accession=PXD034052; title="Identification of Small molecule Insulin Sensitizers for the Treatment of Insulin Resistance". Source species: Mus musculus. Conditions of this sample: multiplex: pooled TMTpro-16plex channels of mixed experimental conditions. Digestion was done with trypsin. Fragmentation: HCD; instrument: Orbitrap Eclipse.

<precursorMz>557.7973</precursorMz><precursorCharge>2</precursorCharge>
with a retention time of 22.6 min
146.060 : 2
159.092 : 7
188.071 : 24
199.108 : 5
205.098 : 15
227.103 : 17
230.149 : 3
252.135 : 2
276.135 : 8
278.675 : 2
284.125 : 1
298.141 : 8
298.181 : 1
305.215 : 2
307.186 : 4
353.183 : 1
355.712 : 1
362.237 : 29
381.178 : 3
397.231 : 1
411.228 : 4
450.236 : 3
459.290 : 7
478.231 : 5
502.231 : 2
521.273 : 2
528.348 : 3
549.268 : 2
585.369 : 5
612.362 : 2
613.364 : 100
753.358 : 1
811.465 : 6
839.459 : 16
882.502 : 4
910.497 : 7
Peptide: (tmtpro)-GPPGPEAW
Confidence: almost certain
Modifications: a TMTpro tag on the N-terminus
Backbone bonds with an ion: 5 of 7
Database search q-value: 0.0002
Organism: Mus musculus
Annotation:
mz,ion
159.092,imm W
199.108,int. PE-28
205.098,y_1
227.103,int. PE
252.135,int. PPG
276.135,y_2
284.125,int. GPE
298.141,int. PEA
305.215,intact tag
362.237,b_1
381.178,int. PGPE
459.290,b_2
478.231,int. PPGPE
502.231,y_4
528.348,a_3
549.268,int. PPGPEA
585.369,a_4
613.364,b_4
753.358,y_7
811.465,a_6
839.459,b_6
882.502,a_7
910.497,b_7